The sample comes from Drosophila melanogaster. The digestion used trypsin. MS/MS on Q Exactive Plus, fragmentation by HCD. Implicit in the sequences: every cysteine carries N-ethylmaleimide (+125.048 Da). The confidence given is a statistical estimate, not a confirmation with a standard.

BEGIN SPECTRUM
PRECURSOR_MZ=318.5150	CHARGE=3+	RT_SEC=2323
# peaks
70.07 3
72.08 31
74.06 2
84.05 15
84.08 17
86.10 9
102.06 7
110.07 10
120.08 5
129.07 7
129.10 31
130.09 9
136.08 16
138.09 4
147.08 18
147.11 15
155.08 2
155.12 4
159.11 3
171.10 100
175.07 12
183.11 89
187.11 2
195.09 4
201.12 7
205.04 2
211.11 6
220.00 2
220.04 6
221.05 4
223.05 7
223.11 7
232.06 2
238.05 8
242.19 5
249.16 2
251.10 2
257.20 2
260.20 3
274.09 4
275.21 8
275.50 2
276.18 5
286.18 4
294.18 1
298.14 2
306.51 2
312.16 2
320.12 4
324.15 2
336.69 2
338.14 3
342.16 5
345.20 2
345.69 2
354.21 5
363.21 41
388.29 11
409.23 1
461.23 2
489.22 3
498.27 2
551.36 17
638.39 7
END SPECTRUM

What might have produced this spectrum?
EVSSYIKK
Estimated confidence: 99%

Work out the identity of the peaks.
immonium V: 72.08
y1++: 74.06
immonium E-H2O: 84.05
immonium K-NH3: 84.08
immonium L/I: 86.10
a1: 102.06
y1-H2O: 129.10
y1-NH3: 130.09
immonium Y: 136.08
y1: 147.11
a2: 201.12
b2-H2O: 211.11
y2-H2O: 257.20
y2: 275.21
y7+++: 275.50
y4++: 276.18
b3-H2O: 298.14
SSY-H2O internal: 320.12
SSY internal: 338.14
y6-H2O++: 354.21
y6++: 363.21
y3: 388.29
y4: 551.36
y5: 638.39